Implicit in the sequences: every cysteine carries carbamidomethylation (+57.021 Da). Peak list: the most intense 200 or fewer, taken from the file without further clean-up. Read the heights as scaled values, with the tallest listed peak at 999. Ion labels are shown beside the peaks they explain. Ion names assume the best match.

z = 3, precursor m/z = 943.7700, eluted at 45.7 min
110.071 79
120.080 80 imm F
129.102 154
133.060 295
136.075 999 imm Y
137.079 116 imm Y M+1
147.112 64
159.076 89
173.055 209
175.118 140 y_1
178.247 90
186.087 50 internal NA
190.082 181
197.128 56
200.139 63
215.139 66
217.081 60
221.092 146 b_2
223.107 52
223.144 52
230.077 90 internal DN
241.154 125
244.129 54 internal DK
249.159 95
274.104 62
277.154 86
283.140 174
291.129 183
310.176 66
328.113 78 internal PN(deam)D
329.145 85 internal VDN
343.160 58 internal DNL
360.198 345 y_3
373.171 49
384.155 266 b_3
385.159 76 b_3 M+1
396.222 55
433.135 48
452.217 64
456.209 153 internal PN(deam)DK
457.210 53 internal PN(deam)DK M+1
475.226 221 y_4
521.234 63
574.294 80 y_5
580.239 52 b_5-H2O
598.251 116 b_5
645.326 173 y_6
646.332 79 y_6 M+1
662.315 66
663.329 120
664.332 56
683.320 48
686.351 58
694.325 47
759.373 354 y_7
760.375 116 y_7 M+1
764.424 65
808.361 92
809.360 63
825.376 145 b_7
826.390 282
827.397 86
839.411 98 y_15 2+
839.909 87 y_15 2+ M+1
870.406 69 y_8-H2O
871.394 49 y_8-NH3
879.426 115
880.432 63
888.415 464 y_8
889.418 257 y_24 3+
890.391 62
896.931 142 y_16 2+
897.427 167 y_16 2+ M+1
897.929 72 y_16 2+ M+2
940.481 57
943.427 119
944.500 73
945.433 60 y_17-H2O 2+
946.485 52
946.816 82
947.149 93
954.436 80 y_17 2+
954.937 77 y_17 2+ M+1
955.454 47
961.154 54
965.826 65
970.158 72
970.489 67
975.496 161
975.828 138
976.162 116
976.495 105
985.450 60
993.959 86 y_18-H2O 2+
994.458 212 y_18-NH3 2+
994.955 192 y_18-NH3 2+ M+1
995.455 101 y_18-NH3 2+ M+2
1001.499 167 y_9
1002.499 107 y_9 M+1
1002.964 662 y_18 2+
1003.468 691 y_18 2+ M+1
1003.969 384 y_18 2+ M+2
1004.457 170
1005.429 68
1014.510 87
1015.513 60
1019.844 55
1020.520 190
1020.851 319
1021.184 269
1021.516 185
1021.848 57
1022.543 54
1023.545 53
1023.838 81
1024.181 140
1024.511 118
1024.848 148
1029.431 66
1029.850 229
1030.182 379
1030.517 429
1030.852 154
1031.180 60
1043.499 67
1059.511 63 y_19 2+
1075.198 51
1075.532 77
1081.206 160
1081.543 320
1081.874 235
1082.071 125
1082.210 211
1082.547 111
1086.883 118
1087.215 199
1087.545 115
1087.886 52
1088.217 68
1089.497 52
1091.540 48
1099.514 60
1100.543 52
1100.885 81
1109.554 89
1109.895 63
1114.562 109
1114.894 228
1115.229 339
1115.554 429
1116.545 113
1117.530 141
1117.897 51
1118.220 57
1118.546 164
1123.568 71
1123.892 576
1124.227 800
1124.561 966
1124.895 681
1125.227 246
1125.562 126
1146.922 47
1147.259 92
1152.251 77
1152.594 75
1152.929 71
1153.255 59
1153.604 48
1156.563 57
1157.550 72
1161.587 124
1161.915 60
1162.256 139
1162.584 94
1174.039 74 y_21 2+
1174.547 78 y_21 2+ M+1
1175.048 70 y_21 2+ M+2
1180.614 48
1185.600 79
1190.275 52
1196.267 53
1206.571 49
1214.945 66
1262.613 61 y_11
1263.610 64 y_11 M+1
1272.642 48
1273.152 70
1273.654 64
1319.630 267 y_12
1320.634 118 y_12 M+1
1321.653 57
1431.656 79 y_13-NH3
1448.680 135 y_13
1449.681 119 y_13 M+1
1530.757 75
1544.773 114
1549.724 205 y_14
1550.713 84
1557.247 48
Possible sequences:
1. YGYVDNLPN(deam)DKTEGFNIENAVDANR (secure, 98%)
PTMs: deamidation on N9
Bonds covered: 22 of 24

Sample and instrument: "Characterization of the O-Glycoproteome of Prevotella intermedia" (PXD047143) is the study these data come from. Taxonomy: Prevotella intermedia ATCC 25611 = DSM 20706. Sample details: strain: ATCC 25611. Proteolysis: trypsin. Measured on Orbitrap Fusion Lumos.